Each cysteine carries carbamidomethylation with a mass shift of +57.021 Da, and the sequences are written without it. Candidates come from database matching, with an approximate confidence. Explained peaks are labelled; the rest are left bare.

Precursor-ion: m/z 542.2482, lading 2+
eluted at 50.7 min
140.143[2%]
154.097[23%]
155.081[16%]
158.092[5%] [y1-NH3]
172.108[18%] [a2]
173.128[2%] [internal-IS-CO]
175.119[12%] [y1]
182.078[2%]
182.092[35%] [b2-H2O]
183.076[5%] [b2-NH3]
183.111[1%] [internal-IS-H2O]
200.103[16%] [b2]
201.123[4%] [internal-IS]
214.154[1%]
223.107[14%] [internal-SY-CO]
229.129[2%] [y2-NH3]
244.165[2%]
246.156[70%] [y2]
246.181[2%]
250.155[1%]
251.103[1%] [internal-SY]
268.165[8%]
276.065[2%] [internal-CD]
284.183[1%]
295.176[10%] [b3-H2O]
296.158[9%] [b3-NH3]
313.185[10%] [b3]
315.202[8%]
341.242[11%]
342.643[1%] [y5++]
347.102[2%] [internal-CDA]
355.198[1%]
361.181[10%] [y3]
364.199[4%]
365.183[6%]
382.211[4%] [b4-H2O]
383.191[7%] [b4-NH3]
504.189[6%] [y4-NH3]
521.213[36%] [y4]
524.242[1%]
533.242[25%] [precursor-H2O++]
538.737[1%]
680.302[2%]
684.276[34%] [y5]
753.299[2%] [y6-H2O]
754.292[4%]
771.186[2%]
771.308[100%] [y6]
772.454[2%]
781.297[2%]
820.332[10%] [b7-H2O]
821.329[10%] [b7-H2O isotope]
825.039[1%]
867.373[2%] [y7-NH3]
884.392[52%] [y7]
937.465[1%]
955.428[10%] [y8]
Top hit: QAISYCDAR [0.99]
Modifications: only the fixed ones | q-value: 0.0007 | Neutral mass: 1082.482 Da | Order not fixed by the main ion series: none

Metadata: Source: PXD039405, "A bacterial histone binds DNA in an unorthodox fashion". Recorded for this sample: organism: Bdellovibrio bacteriovorus; material: cells; extract: whole cell extract; method: Q Exactive, HCD, 120 min gradient. The enzyme used for digestion was trypsin. Ions fragmented via HCD.